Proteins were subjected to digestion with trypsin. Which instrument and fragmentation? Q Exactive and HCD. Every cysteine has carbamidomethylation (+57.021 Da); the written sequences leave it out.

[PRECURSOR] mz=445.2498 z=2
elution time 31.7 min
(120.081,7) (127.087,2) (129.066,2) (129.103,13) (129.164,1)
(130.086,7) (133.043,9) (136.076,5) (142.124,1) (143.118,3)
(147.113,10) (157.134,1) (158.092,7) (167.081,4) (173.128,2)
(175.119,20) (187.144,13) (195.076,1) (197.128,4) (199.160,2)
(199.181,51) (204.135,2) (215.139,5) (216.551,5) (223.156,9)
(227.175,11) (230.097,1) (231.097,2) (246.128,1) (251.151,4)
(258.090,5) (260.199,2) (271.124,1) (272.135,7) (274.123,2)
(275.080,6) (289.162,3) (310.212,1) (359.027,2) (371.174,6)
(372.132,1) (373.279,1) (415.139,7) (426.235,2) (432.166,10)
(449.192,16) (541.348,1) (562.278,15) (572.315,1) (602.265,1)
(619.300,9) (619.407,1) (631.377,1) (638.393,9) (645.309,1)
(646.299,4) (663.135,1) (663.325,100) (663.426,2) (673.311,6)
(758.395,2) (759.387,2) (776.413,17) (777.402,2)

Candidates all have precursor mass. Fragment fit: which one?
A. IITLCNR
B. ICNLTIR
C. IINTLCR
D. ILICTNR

A, sequence IITLCNR. b and y ions that find a matching peak: 7 for A, 3 for B, 4 for C and 5 for D.

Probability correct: 0.99
Fragment annotation: 663.325 is y5, 199.181 is a2, 175.119 is y1, 776.413 is y6, 449.192 is y3, 562.278 is y4, 187.144 is internal-IT-CO, 227.175 is b2, 432.166 is y3-NH3, 133.043 is imm(C(cam)), 158.092 is y1-NH3, 272.135 is y2-NH3, 275.080 is internal-CN, 215.139 is internal-IT, 646.299 is y5-NH3, 197.128 is internal-IT-H2O, 289.162 is y2, 758.395 is y6-H2O, 274.123 is internal-LC, 759.387 is y6-NH3, 645.309 is y5-H2O, 246.128 is internal-LC-CO, 310.212 is b3-H2O